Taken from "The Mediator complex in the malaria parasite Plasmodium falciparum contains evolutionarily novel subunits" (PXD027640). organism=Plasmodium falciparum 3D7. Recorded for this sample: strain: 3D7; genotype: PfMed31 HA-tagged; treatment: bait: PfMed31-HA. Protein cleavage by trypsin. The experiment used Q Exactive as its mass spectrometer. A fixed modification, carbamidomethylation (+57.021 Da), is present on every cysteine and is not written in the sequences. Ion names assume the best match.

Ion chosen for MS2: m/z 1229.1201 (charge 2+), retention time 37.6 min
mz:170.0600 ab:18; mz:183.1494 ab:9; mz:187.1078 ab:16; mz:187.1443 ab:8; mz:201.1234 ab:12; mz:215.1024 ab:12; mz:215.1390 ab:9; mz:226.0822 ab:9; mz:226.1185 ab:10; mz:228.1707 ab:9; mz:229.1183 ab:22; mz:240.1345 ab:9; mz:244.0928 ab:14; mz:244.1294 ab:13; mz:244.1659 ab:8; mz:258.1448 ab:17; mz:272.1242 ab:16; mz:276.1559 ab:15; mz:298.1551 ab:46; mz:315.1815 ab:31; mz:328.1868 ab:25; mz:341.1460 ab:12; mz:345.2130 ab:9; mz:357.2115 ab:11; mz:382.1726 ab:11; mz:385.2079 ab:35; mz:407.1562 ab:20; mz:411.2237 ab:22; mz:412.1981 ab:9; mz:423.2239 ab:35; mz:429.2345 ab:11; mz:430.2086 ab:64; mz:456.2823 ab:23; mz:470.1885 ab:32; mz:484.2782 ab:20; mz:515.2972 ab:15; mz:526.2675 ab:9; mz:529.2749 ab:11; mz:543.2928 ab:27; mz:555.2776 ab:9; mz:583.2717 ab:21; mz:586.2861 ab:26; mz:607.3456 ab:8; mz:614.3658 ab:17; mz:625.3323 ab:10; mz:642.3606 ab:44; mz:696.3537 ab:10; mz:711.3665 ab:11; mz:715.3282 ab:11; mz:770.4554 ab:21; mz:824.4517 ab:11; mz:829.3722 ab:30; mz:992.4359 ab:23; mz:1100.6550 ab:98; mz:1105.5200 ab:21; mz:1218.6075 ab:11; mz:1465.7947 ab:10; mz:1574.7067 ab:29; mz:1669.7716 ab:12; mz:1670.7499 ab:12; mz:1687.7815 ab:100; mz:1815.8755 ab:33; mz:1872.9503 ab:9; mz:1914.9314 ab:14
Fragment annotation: y2 +EK at 276.1559, y3 +F at 423.2239, y4 +Y at 586.2861, y5 +E at 715.3282, y6 +N at 829.3722, y7 +Y at 992.4359, y8 +L at 1105.5200, y9 +I at 1218.6075, y13 at 1687.7815, y14 +K at 1815.8755, y15 +V at 1914.9314, b2 +WK at 315.1815, b3 +D at 430.2086, b4 +I at 543.2928, b5 +V at 642.3606, b6 +K at 770.4554, b12 at 1465.7947, y2-H2O at 258.1448, y13-H2O at 1669.7716, y13-NH3 at 1670.7499, b2-NH3 at 298.1551, b3-H2O at 412.1981, b4-NH3 at 526.2675, b5-NH3 at 625.3323, a4 at 515.2972, a5 at 614.3658, int DI-CO at 201.1234, int EN-H2O at 226.0822, int VK at 228.1707, int DI at 229.1183, int EN at 244.0928, int KD at 244.1294, int DIV at 328.1868, int PEN at 341.1460, int KDI at 357.2115, int YNE at 407.1562, int KDIV at 456.2823, int PENE at 470.1885, int PENEI at 583.2717, int PENEIL at 696.3537
Sequence: WKDIVKPENEILYNEYFEK [very strong]
Modifications: none
Monoisotopic mass: 2456.2264 Da
Precursor error: -0.3 ppm
Intensity explained: 69%
Taxon: Plasmodium falciparum
Residues whose order the peaks leave open: W1-K2, P7-E10, E18-K19